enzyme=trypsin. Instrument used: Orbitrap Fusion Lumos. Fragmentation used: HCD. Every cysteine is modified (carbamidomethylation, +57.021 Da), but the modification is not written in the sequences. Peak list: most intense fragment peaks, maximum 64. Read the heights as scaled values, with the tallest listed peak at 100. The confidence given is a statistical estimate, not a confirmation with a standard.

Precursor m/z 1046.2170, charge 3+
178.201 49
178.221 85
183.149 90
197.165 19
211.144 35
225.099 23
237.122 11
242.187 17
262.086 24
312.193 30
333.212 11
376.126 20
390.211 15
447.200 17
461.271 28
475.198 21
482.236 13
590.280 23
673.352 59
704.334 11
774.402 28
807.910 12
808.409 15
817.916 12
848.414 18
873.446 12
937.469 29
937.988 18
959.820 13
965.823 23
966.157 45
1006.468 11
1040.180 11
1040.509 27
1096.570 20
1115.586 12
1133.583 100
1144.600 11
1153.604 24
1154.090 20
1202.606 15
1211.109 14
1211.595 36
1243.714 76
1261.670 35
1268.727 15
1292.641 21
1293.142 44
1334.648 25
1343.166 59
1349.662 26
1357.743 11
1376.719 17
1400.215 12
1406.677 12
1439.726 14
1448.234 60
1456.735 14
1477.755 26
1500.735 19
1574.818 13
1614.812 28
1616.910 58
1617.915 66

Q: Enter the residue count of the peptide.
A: The peptide has 27 residues.

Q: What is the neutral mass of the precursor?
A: Evaluating 3 × (m/z − 1.00728) gives 3135.629 Da.

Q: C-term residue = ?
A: Residue: lysine (K).

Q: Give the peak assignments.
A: 333.212 -> y3, 461.271 -> y4, 673.352 -> y6, 774.402 -> y7, 937.469 -> y8, 1133.583 -> y10, 1261.670 -> y11, 1376.719 -> y12, 1477.755 -> y13, 1614.812 -> y14, 807.910 -> y14(2+), 937.988 -> y16(2+), 1096.570 -> y19(2+), 1153.604 -> y20(2+), 1211.109 -> y21(2+), 1292.641 -> y22(2+), 1343.166 -> y23(2+), 1448.234 -> y25(2+), 965.823 -> y25(3+), 242.187 -> b2, 1115.586 -> y10-H2O, 1144.600 -> y20-H2O(2+), 1202.606 -> y21-NH3(2+), 1334.648 -> y23-NH3(2+), 1439.726 -> y25-NH3(2+), 312.193 -> int PIT, 482.236 -> int HTDK, 590.280 -> int PITYD, 808.409 -> y14(2+) iso1, 966.157 -> y25(3+) iso1, 1293.142 -> y22(2+) iso1

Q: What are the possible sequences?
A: KIPITYDNGFLFIHTDKPVYTPDQSVK
Certainty: 99%